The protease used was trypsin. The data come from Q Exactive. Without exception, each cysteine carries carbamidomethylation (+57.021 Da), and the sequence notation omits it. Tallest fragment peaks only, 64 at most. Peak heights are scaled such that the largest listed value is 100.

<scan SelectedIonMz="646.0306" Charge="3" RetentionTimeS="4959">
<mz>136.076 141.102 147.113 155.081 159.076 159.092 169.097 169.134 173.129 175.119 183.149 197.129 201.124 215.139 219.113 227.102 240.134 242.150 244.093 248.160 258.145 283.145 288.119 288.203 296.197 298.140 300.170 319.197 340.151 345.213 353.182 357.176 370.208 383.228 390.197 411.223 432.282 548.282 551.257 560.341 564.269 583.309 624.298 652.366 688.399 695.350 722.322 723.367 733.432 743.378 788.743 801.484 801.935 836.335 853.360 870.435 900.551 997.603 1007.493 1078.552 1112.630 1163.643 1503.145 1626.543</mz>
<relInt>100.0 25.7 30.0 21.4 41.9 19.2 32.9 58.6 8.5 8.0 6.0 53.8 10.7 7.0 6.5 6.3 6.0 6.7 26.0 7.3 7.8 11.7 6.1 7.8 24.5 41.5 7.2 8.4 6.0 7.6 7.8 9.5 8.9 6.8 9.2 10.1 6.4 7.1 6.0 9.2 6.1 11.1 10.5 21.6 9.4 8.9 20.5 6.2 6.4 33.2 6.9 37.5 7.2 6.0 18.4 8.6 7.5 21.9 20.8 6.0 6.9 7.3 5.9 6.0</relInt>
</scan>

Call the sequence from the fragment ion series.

Neutral precursor mass: 1935.070 Da, from m/z 646.0306 at charge 3+.

y series read C-terminus first; origin at water plus a proton (19.018):
y1 147.113: +128.095 = K
y2 248.160: +101.047 = T
y3 319.197: +71.037 = A
y4 432.282: +113.085 = L/I
y5 560.341: +128.059 = Q
y6 688.399: +128.058 = Q
y7 801.484: +113.085 = L/I
y8 900.551: +99.067 = V
y9 997.603: +97.052 = P
y10 1112.630: +115.027 = D
Last y ion to whole peptide (MH+): 823.45 = a gap, not read here

The b-ion series, read from the N-terminus, with a start of 1.007 (one proton):
b2 159.076: +158.069 = a gap consistent with A + S, or G + T
b3 288.119: +129.043 = E
b ion 583.309: +295.190 = a gap, not read here

Between the cleavages of b 583.309 and y 1112.630, by the precursor mass: 241.15 = a gap consistent with L/I + Q

From these steps alone: [158.069]E[295.190][241.15]DPVLQQLATK. Read L as L or I.

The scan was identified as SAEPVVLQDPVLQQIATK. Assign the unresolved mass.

SA weighs 158.069, for the gap of 158.069.
PVV weighs 295.190, for the gap of 295.190.
LQ weighs 241.143, for the gap of 241.15.
The whole peptide comes to 1935.068 Da, against 1935.070 measured.

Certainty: very high
Annotation: 147.113 y1, 159.076 b2, 248.160 y2, 288.119 b3, 296.197 int. PVV, 298.140 int. AEP, 319.197 y3, 357.176 int. LQD, 370.208 int. LQQ, 432.282 y4, 560.341 y5, 583.309 b6, 652.366 int. PVVLQD, 688.399 y6, 801.484 y7, 900.551 y8, 997.603 y9, 1112.630 y10